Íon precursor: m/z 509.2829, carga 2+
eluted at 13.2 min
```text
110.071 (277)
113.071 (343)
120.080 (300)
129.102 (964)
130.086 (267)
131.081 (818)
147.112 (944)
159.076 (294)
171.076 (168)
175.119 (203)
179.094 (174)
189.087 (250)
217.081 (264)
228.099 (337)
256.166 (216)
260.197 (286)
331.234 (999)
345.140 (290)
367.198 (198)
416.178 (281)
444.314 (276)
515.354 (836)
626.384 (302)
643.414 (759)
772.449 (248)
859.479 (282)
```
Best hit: GTSEQAIAIK
Estimated confidence: high
Mass error: +1.0 ppm | Matched intensity: 86% | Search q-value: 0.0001 | Source protein: Probable beta-glucosidase btgE (btgE, Q4WC60) | Position in protein: 517-526 | Neutral mass: 1016.551 Da | Specificity: one end was not made by the enzyme | Residues the ladder does not order: G1-T2
Assignments: y3 (331.23), y1-18 (129.10), y1 (147.11), y5 (515.35), a2 (131.08), y6 (643.41), b3-18 (228.10), y6-17 (626.38), b2 (159.08), internal SEQ (345.14), y2 (260.20), y8 (859.48), internal SEQA (416.18), y4 (444.31), y1-17 (130.09), internal SE (217.08), internal TS (189.09), y7 (772.45), internal AIA (256.17), internal TS-18 (171.08)

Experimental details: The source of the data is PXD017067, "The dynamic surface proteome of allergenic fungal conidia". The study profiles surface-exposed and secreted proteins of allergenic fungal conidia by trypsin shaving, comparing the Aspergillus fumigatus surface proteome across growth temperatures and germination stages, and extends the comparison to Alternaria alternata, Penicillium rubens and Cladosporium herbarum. Protease: trypsin. For these measurements the instrument was Q Exactive.